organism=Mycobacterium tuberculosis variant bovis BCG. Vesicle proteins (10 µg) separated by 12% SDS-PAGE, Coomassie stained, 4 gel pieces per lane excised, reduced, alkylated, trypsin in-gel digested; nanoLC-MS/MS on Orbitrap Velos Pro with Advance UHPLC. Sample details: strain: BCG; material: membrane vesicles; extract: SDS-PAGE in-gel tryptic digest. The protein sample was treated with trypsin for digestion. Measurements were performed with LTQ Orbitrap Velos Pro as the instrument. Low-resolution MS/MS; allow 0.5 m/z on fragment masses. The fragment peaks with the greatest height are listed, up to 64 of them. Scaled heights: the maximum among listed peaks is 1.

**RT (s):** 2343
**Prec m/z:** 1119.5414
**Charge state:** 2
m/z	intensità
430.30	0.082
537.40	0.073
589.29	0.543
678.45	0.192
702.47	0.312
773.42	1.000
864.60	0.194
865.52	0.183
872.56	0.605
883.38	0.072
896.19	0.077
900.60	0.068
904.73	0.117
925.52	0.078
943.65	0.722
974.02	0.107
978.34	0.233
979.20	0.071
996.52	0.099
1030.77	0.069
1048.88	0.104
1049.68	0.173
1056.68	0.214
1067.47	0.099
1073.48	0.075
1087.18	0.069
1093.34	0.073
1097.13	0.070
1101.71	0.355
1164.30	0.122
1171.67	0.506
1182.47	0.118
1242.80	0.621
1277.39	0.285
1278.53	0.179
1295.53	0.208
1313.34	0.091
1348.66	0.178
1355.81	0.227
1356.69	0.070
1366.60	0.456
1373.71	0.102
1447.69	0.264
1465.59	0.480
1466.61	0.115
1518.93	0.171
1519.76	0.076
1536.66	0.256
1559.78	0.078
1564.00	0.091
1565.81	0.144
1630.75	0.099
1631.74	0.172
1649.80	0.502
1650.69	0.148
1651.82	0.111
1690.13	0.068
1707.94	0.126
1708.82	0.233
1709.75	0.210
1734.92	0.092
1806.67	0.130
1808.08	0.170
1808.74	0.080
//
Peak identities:
mz,ion
589.29,y6
702.47,y7 +I
773.42,y8 +A
872.56,y9 +V
943.65,y10 +A
1056.68,y11 +L
1171.67,y12 +D
1242.80,y13 +A
1355.81,y14 +I
678.45,y14²⁺
1518.93,y15 +M(diox)
1734.92,y17 +DT
883.38,b8
996.52,b9 +I
1067.47,b10 +A
1182.47,b11 +D
1295.53,b12 +L
1366.60,b13 +A
1465.59,b14 +V
1536.66,b15 +A
1649.80,b16 +I
925.52,y10-H2O
974.02,y19-H2O²⁺
978.34,b9-H2O
1348.66,b13-H2O
1447.69,b14-H2O
1631.74,b16-H2O
979.20,b9-H2O 13C
1356.69,y14 13C
1466.61,b14 13C
1519.76,y15 13C
1650.69,b16 13C
Match: SGETEDTM(diox)IADLAVAIGSGQIK (0.85)
Molecular formula: C92H156N24O38S | Theoretical neutral mass: 2237.0733 Da | Share of listed intensity explained: 69% | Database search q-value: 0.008